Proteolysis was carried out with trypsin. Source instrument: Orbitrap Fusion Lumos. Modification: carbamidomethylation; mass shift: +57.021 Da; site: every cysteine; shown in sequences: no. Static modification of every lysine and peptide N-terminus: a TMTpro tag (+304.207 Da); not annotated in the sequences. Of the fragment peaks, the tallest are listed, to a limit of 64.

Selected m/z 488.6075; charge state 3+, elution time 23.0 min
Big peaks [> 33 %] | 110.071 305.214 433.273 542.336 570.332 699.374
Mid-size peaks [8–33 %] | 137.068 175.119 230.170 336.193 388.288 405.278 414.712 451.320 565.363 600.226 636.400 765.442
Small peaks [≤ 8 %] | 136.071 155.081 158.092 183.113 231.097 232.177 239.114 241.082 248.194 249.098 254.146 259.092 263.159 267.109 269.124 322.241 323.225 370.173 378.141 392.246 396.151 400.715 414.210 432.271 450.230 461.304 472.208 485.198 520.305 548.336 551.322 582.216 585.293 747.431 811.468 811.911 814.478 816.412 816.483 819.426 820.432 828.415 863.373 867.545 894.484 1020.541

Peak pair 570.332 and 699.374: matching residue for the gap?
The spacing comes out at 129.042. That corresponds to glutamate (E), residue mass 129.043.

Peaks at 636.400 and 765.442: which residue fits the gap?
The difference is 129.042, which corresponds to glutamate (E), residue mass 129.043.

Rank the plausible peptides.
QHEEANK
Conf.: almost certain

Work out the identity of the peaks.
451.320 -> y1, 565.363 -> y2, 636.400 -> y3, 765.442 -> y4, 894.484 -> y5, 433.273 -> b1, 570.332 -> b2, 699.374 -> b3, 828.415 -> b4, 414.712 -> b4++, 450.230 -> b5++, 548.336 -> y2-NH3, 747.431 -> y4-H2O, 405.278 -> a1, 542.336 -> a2, 231.097 -> internal EE-CO, 239.114 -> internal HE-CO, 241.082 -> internal EE-H2O, 249.098 -> internal HE-H2O, 259.092 -> internal EE, 267.109 -> internal HE, 378.141 -> internal HEE-H2O, 396.151 -> internal HEE, 110.071 -> Imm-H, 305.214 -> whole tag

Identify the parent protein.
PC4 and SFRS1-interacting protein (Psip1, Q99JF8), residues 447 to 453.